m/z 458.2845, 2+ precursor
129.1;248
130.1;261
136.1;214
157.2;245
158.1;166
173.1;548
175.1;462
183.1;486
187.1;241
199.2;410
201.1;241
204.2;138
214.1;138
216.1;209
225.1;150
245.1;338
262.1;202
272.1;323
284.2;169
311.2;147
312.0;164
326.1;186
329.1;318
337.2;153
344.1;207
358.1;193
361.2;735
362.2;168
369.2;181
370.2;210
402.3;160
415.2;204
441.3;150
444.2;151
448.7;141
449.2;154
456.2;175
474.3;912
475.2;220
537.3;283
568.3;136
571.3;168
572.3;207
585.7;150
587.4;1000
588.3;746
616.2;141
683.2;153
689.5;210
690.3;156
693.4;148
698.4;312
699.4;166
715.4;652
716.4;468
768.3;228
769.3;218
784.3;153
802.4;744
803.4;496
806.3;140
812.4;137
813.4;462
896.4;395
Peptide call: LSQLIVSR
P(correct): 0.99
Mass error: -0.5 ppm; Intensity explained: 44%; Bonds covered: 7 of 7; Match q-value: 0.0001; Protein: Nitrogenase iron-molybdenum cofactor biosynthesis protein NifE (nifEN, Q9KJL7); Position in protein: 758-765; Protein's organism: Trichodesmium erythraeum; Measured neutral mass: 914.554 Da; Order taken from the database: none
Peaks accounted for: a2 at 173.1; y1 at 175.1; b2-H2O at 183.1; b2 at 201.1; y2 at 262.1; b3-H2O at 311.2; b3 at 329.1; y3-NH3 at 344.1; y3 at 361.2; y3 13C at 362.2; p-H2O++ at 449.2; y4 at 474.3; y4 13C at 475.2; b5-H2O at 537.3; y5 at 587.4; y6 at 715.4; y7 at 802.4; y7 13C at 803.4

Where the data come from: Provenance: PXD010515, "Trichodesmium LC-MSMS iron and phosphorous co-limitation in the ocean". This one is from Trichodesmium erythraeum IMS101. Recorded for this sample: strain: IMS101. The protease used was trypsin. The instrument used was Orbitrap Fusion. Fragment m/z values are accurate only to about 0.5.